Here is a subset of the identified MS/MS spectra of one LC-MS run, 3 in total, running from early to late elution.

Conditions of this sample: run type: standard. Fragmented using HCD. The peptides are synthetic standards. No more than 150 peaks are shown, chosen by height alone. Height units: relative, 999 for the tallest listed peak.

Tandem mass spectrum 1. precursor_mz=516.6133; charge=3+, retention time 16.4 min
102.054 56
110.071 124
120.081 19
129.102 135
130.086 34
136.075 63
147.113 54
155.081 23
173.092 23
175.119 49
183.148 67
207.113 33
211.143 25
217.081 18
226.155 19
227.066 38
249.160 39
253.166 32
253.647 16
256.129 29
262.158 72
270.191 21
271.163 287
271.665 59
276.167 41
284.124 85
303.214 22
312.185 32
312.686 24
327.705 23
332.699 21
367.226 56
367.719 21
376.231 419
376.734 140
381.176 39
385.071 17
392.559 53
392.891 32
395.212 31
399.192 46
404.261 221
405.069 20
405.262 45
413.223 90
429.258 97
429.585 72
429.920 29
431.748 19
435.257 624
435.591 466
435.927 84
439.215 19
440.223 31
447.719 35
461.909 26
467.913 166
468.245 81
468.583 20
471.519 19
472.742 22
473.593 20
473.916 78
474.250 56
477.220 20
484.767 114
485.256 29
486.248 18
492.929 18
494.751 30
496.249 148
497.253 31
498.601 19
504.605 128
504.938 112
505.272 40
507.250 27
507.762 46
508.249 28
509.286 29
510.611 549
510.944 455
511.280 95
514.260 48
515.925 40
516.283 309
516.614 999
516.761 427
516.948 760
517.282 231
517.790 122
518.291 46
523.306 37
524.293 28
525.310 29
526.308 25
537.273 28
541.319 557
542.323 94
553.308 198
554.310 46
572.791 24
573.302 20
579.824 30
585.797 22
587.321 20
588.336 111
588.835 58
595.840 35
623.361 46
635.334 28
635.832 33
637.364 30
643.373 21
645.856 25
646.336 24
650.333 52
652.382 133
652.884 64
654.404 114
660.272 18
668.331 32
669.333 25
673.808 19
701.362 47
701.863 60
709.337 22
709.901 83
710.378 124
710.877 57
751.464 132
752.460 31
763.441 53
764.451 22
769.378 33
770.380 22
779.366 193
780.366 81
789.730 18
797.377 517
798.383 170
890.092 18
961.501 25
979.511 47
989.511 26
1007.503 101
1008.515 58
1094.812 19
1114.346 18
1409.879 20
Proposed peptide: EDIRPGEPLHTRK
Estimated probability: 99%
Matched intensity: 67%; Cleavages seen: 11 of 12; Order not fixed by the main ion series: P5-G6
Assigned peaks: 102.054: a1 | 110.071: imm. H | 129.102: y1-H2O | 130.086: y1-NH3 | 147.113: y1 | 155.081: internal PG | 183.148: internal PL-CO | 211.143: internal PL | 217.081: a2 | 227.066: b2-H2O | 262.158: y4-H2O^2 | 270.191: internal IR | 271.163: y4^2 | 271.665: y4^2+i | 284.124: internal PGE | 303.214: y2 | 327.705: y5^2 | 367.226: y6-H2O^2 | 367.719: y6-NH3^2 | 376.231: y6^2 | 376.734: y6^2+i | 381.176: internal PGEP | 395.212: internal HTR | 399.192: b7^2 | 404.261: y3 | 405.262: y3+i | 431.748: y7-H2O^2 | 435.257: y11^3 | 435.591: y11^3+i | 435.927: y11^3+2i | 440.223: internal RPGE | 447.719: b8^2 | 496.249: b4-H2O | 497.253: b4-H2O+i | 510.611: p-H2O^3 | 510.944: p-H2O^3+i | 511.280: p-H2O^3+2i | 514.260: b4 | 516.614: p^3 | 516.948: p^3+i | 517.282: p^3+2i | 523.306: y4-H2O | 524.293: y4-NH3 | 541.319: y4 | 542.323: y4+i | 572.791: b10^2 | 587.321: y10-NH3^2 | 595.840: y10^2 | 643.373: y11-H2O^2 | 652.382: y11^2 | 652.884: y11^2+i | 654.404: y5 | 668.331: b6 | 669.333: b6+i | 701.362: b12^2 | 701.863: b12^2+i | 709.901: y12^2 | 769.378: a7 | 770.380: a7+i | 779.366: b7-H2O | 780.366: b7-H2O+i | 797.377: b7 | 798.383: b7+i | 989.511: b9-H2O

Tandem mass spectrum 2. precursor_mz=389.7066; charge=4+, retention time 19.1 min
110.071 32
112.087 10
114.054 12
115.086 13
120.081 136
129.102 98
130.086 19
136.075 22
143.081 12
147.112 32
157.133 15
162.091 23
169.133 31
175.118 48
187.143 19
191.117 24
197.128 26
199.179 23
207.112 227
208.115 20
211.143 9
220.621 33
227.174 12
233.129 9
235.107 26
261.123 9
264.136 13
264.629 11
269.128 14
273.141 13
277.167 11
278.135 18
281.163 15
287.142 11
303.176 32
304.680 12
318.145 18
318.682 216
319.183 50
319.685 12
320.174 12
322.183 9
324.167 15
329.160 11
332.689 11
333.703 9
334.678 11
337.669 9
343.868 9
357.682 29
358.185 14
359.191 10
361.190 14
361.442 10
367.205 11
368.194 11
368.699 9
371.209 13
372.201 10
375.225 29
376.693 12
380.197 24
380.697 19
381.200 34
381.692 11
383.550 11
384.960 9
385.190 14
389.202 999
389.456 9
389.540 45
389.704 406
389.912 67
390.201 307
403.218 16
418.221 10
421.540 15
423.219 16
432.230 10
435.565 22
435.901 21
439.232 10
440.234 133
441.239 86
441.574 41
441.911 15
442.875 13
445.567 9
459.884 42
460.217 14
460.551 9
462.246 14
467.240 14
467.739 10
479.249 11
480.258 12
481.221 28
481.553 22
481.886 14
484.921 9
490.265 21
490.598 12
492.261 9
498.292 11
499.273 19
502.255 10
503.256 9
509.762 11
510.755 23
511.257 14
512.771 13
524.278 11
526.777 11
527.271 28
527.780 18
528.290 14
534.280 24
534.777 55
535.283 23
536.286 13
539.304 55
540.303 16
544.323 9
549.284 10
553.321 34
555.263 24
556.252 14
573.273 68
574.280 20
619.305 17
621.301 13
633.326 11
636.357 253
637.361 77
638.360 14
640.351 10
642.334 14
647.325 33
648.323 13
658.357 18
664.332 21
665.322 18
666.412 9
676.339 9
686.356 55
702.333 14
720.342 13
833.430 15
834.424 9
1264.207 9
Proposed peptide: SFNRNSTLPVHQR
Estimated probability: 98%
Matched intensity: 36%; Cleavages seen: 8 of 12; Order not fixed by the main ion series: N3-T7
Assigned peaks: 110.071: imm. H | 112.087: imm. R-NH3 | 120.081: imm. F | 169.133: internal PV-CO | 175.118: y1 | 197.128: internal PV | 207.112: a2 | 208.115: a2+i | 211.143: internal LP | 220.621: y3^2 | 235.107: b2 | 303.176: y2 | 318.682: y5^2 | 319.183: y5^2+i | 319.685: y5^2+2i | 358.185: internal RNS | 375.225: y6^2 | 389.704: p^4 | 418.221: internal FNR | 440.234: y3 | 462.246: internal PVHQ | 490.265: y12^3 | 490.598: y12^3+i | 539.304: y4 | 540.303: y4+i | 636.357: y5 | 637.361: y5+i | 638.360: y5+2i

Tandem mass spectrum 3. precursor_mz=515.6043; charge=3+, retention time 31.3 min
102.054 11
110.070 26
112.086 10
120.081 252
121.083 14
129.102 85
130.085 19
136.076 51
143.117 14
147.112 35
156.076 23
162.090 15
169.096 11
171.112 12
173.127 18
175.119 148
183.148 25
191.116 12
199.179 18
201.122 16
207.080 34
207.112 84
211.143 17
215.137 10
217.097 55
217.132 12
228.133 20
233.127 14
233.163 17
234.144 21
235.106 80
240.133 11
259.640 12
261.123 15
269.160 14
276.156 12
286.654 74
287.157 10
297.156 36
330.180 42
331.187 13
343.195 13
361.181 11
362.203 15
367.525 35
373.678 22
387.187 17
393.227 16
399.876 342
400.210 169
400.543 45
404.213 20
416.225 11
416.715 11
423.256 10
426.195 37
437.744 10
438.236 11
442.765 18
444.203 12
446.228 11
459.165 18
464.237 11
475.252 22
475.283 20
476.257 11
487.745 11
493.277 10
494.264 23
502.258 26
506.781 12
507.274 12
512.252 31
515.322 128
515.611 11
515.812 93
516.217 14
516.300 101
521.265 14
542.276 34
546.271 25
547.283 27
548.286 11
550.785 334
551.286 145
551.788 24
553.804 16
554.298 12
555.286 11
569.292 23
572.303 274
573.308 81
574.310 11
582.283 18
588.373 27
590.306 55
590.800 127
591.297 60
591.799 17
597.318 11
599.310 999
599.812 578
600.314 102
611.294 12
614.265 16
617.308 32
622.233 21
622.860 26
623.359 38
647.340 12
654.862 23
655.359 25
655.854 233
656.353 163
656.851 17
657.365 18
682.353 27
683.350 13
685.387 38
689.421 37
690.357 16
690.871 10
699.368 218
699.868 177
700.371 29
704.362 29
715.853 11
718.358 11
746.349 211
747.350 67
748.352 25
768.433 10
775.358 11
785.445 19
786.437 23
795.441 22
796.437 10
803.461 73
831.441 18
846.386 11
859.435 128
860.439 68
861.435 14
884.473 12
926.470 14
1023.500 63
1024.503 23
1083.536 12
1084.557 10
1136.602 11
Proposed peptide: FSLPPQC(cam)RVVADR
Estimated probability: 99%
Matched intensity: 60%; Cleavages seen: 7 of 12; Order not fixed by the main ion series: Q6-V10, A11-D12
Assigned peaks: 112.086: imm. R-NH3 | 120.081: imm. F | 121.083: imm. F+i | 143.117: internal VA-CO | 171.112: internal VA | 173.127: internal SL-CO | 175.119: y1 | 183.148: internal LP-CO | 201.122: internal SL | 207.112: a2 | 211.143: internal LP | 217.097: b2-H2O | 235.106: b2 | 330.180: b3-H2O | 331.187: b3-H2O+i | 361.181: y3 | 399.876: y10^3 | 400.210: y10^3+i | 400.543: y10^3+2i | 502.258: y8^2 | 542.276: y9-NH3^2 | 550.785: y9^2 | 551.286: y9^2+i | 551.788: y9^2+2i | 590.306: y10-H2O^2 | 590.800: y10-NH3^2 | 591.297: y10-NH3^2+i | 591.799: y10-NH3^2+2i | 599.310: y10^2 | 599.812: y10^2+i | 600.314: y10^2+2i | 647.340: y11-NH3^2 | 655.854: y11^2 | 656.353: y11^2+i | 656.851: y11^2+2i | 690.357: y12-H2O^2 | 699.368: y12^2 | 699.868: y12^2+i | 700.371: y12^2+2i | 1083.536: y9-NH3